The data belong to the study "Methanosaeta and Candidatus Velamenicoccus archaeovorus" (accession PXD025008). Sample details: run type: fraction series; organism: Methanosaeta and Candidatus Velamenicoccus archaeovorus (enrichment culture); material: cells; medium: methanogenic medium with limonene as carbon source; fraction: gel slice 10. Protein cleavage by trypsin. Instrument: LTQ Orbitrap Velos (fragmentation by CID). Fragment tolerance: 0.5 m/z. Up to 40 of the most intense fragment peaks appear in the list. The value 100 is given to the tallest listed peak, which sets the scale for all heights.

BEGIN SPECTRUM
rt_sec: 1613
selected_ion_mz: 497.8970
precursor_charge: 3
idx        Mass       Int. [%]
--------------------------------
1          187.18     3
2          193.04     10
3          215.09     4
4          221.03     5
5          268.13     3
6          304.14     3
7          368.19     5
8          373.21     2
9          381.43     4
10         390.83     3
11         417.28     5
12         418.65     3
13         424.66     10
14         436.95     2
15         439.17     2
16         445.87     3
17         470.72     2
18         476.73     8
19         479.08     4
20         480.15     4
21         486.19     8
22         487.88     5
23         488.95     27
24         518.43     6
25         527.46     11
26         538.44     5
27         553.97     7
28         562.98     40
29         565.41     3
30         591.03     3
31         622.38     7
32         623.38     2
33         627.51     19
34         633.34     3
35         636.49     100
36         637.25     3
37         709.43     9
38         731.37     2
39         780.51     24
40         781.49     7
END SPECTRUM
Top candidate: GYM(+15.99)AYEKDTLER
Match probability: 99%
Mods: oxidation on M3
Monoisotopic mass: 1490.6711 Da
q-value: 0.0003
Matched peaks: y2 304.14, y3 417.28, y5 633.34, y6^2 381.43, y7^2 445.87, y8^2 527.46, y9^2 562.98, y10^2 636.49, y10^3 424.66, b2 221.03, b3 368.19, b4 439.17, b6 731.37, b8^2 487.88, b9^2 538.44, y10-H2O^2 627.51, a2 193.04